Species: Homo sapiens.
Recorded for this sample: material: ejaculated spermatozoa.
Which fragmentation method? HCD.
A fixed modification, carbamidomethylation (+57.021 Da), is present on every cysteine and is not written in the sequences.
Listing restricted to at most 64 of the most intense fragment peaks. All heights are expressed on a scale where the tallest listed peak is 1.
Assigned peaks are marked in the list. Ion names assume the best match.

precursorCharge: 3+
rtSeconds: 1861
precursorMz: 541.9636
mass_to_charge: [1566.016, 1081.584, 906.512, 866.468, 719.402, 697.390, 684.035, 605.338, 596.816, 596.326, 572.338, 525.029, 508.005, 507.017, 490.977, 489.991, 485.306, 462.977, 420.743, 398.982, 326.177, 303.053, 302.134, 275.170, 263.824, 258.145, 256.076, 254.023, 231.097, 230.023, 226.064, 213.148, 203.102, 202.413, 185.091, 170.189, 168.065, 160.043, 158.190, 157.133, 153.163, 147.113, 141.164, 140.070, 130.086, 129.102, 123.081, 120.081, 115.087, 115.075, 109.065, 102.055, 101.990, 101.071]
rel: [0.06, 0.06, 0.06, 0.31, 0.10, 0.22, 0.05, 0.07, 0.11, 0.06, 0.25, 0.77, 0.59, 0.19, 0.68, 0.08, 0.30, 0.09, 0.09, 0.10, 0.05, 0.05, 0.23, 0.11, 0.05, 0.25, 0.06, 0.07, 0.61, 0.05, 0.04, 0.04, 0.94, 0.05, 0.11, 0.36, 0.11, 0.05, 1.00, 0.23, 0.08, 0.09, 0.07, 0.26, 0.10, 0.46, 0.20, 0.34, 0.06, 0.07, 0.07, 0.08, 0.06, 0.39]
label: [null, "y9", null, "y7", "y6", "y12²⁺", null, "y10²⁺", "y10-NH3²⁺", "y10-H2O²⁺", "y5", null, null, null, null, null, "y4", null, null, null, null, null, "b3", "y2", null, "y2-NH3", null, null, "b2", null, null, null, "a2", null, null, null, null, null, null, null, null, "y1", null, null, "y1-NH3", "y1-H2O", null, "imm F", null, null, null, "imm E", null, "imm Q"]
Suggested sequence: TEALQSKFFSPLQK
ID confidence: 0.99
PTMs: none; Formula: C75H118N18O22; Intensity explained: 46%; From protein: 2,4-dienoyl-CoA reductase [(3E)-enoyl-CoA-producing], mitochondrial (DECR1, Q16698); Protein positions: 36-49; Protein's organism: Homo sapiens; Observed mass: 1622.869 Da